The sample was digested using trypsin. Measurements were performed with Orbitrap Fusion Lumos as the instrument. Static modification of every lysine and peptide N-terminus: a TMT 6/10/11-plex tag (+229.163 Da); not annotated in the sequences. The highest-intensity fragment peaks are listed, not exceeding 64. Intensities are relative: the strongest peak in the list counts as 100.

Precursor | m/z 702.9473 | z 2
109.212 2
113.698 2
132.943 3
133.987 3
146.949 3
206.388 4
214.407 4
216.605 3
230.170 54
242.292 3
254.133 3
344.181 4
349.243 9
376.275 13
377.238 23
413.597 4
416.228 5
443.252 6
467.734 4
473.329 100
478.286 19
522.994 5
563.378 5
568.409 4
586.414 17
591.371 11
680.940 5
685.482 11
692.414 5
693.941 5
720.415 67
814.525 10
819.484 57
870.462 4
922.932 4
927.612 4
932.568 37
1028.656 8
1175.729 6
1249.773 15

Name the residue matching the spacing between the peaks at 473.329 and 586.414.
For a gap of 113.085, the match is leucine or isoleucine (L/I), with residue mass 113.084.

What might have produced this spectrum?
FTIEVLPK
Est. probability: 0.99

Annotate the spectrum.
whole tag at 230.17; TIE internal at 344.18; a1 at 349.24; y1 at 376.28; b1 at 377.24; TIEV internal at 443.25; y2 at 473.33; b2 at 478.29; a3 at 563.38; y3 at 586.41; b3 at 591.37; y4 at 685.48; a4 at 692.41; precursor-H2O^2+ at 693.94; b4 at 720.42; y5 at 814.53; b5 at 819.48; y6 at 927.61; b6 at 932.57; y7 at 1028.66

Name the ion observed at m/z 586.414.
m/z 586.414 is identified as y3, representing the last 3 residues (LPK), charge 1+.

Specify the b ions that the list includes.
b1, b2, b3, b4, b5 and b6.